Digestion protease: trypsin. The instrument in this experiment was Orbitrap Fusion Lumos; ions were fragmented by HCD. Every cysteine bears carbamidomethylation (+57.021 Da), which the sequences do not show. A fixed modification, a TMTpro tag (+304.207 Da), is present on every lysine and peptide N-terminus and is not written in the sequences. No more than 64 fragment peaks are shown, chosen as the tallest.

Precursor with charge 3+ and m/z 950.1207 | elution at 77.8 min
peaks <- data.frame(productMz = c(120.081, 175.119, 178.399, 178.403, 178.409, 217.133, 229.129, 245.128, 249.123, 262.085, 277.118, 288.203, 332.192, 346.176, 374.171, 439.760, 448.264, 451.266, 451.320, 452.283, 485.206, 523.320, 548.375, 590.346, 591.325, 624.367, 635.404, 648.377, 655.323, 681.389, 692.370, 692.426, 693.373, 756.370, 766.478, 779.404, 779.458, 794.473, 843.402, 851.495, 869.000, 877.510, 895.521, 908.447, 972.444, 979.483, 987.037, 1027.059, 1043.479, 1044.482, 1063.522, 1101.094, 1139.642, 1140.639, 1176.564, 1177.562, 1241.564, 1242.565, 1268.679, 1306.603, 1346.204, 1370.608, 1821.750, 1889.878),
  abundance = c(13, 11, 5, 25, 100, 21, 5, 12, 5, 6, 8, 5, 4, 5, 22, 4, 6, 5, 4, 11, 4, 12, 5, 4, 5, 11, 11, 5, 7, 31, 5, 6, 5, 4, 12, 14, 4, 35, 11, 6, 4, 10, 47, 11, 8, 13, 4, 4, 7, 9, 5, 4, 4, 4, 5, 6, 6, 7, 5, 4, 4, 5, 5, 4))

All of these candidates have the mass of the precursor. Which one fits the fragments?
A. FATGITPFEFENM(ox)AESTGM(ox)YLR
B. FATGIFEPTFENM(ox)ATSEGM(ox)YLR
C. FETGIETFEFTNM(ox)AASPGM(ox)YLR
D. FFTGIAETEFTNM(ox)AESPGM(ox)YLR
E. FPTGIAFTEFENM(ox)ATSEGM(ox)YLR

A

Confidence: 0.99
Interpreted peaks: imm(F) (120.08) | y1 (175.12) | y2 (288.20) | TPF internal (346.18) | PFE internal (374.17) | y3 (451.27) | b1 (452.28) | b2 (523.32) | y5-CH4SO (591.33) | b3 (624.37) | y5 (655.32) | b4 (681.39) | y6-CH4SO (692.37) | y6 (756.37) | a5 (766.48) | y7-CH4SO (779.40) | b5 (794.47) | y7 (843.40) | b6-H2O (877.51) | b6 (895.52) | y8-CH4SO (908.45) | y8 (972.44) | y9-CH4SO (979.48) | y9 (1043.48) | y9 13C (1044.48) | b8 (1139.64) | b8 13C (1140.64) | b9 (1268.68)